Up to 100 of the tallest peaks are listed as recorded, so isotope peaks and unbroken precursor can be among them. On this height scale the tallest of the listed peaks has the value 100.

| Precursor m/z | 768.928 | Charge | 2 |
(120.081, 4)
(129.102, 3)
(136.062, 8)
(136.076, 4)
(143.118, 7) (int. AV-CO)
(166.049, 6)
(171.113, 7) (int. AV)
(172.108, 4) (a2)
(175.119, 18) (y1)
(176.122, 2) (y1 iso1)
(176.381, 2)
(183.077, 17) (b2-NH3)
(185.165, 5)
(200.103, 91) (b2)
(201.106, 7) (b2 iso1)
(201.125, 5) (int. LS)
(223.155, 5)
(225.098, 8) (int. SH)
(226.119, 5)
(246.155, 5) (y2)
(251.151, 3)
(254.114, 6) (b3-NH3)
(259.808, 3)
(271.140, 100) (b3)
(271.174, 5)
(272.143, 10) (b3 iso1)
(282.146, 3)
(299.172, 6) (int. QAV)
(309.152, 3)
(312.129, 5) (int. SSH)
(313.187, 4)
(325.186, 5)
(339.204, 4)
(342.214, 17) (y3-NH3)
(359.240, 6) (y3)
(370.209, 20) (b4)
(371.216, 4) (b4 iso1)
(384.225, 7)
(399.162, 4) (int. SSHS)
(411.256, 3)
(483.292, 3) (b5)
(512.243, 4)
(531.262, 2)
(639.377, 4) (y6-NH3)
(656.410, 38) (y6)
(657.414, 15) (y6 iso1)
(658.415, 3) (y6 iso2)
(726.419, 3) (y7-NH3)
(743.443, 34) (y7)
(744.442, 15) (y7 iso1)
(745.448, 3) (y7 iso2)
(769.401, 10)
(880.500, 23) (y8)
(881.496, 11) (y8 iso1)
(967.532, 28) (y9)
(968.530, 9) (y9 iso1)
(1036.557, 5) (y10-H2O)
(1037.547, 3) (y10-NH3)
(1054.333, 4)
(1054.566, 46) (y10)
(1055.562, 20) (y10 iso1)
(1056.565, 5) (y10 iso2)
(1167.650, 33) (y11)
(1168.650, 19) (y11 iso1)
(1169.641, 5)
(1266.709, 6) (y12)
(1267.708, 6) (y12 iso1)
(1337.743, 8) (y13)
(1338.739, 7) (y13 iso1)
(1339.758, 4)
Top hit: AQAVLSSHSPSILAR, 99%
Mods: none | Calculated mass: 1535.8420 Da | Bond coverage: 11 of 14 | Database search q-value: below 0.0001 | Protein: Plasmid-related protein (PMI2435, B4EWQ2) | Position in protein: 350-364

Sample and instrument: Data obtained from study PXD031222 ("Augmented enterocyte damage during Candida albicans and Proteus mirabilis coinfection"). Species in the dataset: Candida albicans and Proteus mirabilis HI4320. The digestion used trypsin. MS used: Q Exactive HF.